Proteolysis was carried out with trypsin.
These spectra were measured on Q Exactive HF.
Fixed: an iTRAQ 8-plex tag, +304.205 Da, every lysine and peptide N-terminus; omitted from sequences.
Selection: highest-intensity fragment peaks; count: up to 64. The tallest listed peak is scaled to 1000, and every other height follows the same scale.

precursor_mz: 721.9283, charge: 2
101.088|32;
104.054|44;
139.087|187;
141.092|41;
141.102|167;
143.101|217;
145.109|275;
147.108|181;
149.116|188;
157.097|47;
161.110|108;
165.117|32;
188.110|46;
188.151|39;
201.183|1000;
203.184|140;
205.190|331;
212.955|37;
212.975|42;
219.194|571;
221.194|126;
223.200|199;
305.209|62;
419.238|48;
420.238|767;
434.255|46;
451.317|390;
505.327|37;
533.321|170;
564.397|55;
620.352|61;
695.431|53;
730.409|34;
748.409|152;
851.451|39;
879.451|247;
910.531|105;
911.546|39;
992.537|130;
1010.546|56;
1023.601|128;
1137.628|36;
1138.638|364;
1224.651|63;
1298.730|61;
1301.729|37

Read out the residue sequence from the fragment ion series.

Precursor record: m/z 721.9283 | charge 2+ | neutral mass 1441.842 Da.

y ladder, starting at 19.018 for water plus a proton, read from the C-terminus:
y1 451.317: +432.299 = K(+304.21)
y2 564.397: +113.080 = L/I
y3 695.431: +131.034 = M
y5 910.531: +215.100 = a gap that may be N + T, or Q + S (this step gives no order)
y6 1023.601: +113.070 = L/I
Step from the final y ion to the whole peptide (MH+): 419.25 = D with the terminal +304.21

Start at 1.007 (a proton) and follow the b series from the N-terminus:
b1 420.238: +419.231 = D with the terminal +304.21
b2 533.321: +113.083 = L/I
b3 620.352: +87.031 = S
b4 748.409: +128.057 = Q
b5 879.451: +131.042 = M
b6 992.537: +113.086 = L/I
Whole peptide (MH+, less water) minus the last b ion: 432.30 = K(+304.21)

Matched peptide: DLSQMLK. Calculated mass: 1441.842 Da. The masses do not tell L from I, so that choice is not read from the ladders.

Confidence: high, 99%
Explained peaks:
m/z 451.32: y1
m/z 564.40: y2
m/z 695.43: y3
m/z 910.53: y5
m/z 1023.60: y6
m/z 420.24: b1
m/z 533.32: b2
m/z 620.35: b3
m/z 748.41: b4
m/z 879.45: b5
m/z 992.54: b6
m/z 730.41: b4-H2O
m/z 505.33: a2
m/z 851.45: a5
m/z 104.05: immonium M
m/z 305.21: cleaved tag